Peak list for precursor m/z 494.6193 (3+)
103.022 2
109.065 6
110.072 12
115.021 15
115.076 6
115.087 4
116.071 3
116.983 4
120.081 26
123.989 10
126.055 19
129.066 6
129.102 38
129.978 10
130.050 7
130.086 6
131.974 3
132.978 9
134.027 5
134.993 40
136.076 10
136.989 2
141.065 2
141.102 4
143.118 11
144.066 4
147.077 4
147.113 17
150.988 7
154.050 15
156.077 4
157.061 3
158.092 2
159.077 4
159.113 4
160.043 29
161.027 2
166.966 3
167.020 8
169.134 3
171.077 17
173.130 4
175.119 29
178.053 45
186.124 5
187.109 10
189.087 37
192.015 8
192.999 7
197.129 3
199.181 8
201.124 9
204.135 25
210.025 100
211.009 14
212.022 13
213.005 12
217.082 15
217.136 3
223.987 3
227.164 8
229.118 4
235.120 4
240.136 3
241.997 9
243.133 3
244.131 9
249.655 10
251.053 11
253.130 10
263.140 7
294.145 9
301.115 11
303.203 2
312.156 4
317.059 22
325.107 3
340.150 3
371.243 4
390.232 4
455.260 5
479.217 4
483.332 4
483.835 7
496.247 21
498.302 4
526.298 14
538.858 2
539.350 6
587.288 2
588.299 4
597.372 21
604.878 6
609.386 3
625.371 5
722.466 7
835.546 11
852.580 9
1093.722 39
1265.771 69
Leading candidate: SEGDQLLIVRPVR (confidence 0.99)
Modified residues: none | Elemental formula: C64H112N20O20 | Calculated monoisotopic mass: 1480.8362 Da | Precursor error: -0.1 ppm | Matched intensity: 23% | Cleavages seen: 7 of 12 | From protein: V-set and immunoglobulin domain-containing protein 10-like (VSIG10L, Q86VR7) | Residues: 358-370 | Observed mass: 1480.836 Da | Order not fixed by the main ion series: S1-E2, L7-R10, P11-V12
Identified fragments:
175.119  y1 +R
371.243  y3 +PV
186.124  y3^2+
852.580  y7
483.332  y8^2+ +L
1093.722  y9 +Q
604.878  y10^2+ +D
1265.771  y11 +G
217.082  b2 +SE
158.092  y1-NH3
609.386  y5-NH3
722.466  y6-NH3
835.546  y7-NH3
189.087  a2
301.115  internal-GDQ

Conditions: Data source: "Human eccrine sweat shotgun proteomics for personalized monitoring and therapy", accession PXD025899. Organism(s): Homo sapiens. Peptides were produced with trypsin as the protease. The peptides were measured on Q Exactive Plus. Fragment m/z values are singly charged equivalents where a charge could be assigned, and as recorded otherwise.